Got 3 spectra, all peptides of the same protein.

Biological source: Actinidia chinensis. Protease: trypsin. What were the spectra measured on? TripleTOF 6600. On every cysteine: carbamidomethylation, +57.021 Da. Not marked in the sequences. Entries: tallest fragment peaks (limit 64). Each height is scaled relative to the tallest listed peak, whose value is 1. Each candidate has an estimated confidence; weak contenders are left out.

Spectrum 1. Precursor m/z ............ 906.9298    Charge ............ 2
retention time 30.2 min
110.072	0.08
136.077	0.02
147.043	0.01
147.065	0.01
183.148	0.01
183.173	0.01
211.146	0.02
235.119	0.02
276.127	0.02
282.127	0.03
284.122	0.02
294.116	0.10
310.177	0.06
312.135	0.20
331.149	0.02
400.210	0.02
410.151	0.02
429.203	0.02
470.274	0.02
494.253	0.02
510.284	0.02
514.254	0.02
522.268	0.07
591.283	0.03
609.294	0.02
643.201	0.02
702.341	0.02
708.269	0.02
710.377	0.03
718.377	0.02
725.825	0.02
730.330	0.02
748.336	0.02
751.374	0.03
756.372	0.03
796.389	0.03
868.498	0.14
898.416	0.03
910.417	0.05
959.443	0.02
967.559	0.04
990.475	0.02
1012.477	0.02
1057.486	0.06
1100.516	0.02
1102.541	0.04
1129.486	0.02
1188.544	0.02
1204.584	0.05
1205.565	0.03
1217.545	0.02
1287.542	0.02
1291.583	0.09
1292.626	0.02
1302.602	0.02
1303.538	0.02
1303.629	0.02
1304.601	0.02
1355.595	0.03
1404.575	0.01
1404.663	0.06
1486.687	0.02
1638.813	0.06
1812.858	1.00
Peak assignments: 1812.858 precursor | 312.135 b3 | 294.116 b3-H2O | 1291.583 y11 | 110.072 H immonium | 522.268 b5 | 1638.813 y14 | 310.177 y2 | 1057.486 y9 | 1404.663 y12 | 910.417 y8 | 1204.584 y10 | 591.283 b6-H2O | 751.374 y13++ | 756.372 b7 | 898.416 precursor-NH3++ | 796.389 y7 | 136.077 Y immonium | 510.284 y4 | 609.294 b6 | 1188.544 b11 | 1486.687 b14-NH3
Candidate: SSHPISFFNNGDTVYK
Match probability: 0.99

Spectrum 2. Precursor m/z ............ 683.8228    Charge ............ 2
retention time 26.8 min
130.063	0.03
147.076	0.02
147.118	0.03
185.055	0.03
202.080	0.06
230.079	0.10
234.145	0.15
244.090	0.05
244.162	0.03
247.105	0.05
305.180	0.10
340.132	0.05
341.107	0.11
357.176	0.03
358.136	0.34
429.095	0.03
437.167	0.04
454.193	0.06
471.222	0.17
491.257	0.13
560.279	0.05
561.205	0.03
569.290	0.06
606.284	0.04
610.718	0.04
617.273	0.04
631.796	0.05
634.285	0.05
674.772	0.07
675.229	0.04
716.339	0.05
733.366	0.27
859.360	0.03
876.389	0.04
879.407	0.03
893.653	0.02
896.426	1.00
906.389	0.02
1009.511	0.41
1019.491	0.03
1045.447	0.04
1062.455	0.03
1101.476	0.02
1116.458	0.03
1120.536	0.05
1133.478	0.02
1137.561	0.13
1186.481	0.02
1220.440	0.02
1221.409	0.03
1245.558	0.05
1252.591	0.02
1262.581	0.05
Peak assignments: 896.426 y7 | 1009.511 y8 | 358.136 b3 | 733.366 y6 | 471.222 b4 | 234.145 y2 | 1137.561 y9 | 491.257 y4 | 341.107 b3-NH3 | 230.079 b2 | 305.180 y3 | 454.193 b4-NH3 | 569.290 y9++ | 202.080 a2 | 1120.536 y9-NH3 | 560.279 y9-H2O++ | 340.132 b3-H2O | 634.285 b5 | 716.339 y6-NH3 | 606.284 a5 | 876.389 b7 | 1045.447 b8-NH3 | 357.176 internal DQL | 859.360 b7-NH3 | 879.407 y7-NH3 | 1062.455 b8 | 1116.458 b9-NH3 | 1252.591 y10
Candidate: NDQLYNQWASK
Match probability: 0.99

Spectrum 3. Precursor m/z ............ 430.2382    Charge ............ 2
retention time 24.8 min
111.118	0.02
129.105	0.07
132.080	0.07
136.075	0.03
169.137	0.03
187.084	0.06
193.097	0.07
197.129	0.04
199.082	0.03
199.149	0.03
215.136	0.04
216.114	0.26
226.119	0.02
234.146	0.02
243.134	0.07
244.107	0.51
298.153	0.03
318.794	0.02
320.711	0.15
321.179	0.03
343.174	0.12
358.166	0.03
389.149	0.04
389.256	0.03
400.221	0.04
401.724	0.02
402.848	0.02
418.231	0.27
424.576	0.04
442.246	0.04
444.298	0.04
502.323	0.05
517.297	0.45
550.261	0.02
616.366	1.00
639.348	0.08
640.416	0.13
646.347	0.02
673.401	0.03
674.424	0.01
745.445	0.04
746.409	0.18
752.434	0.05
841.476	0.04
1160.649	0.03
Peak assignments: 616.366 y6 | 244.107 b2 | 517.297 y5 | 418.231 y4 | 216.114 a2 | 343.174 b3 | 442.246 b4 | 400.221 y4-H2O | 197.129 internal VP | 321.179 y3 | 234.146 y2 | 401.724 y7++
Candidate: GWVVPSSK
Match probability: 0.99

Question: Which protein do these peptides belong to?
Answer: Early nodulin-like protein (CEY00_Acc21863, A0A2R6PRM4).

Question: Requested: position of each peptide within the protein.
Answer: GWVVPSSK (12-19), NDQLYNQWASK (20-30), SSHPISFFNNGDTVYK (61-76).

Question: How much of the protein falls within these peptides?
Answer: 25% of the sequence (35 out of 139 residues).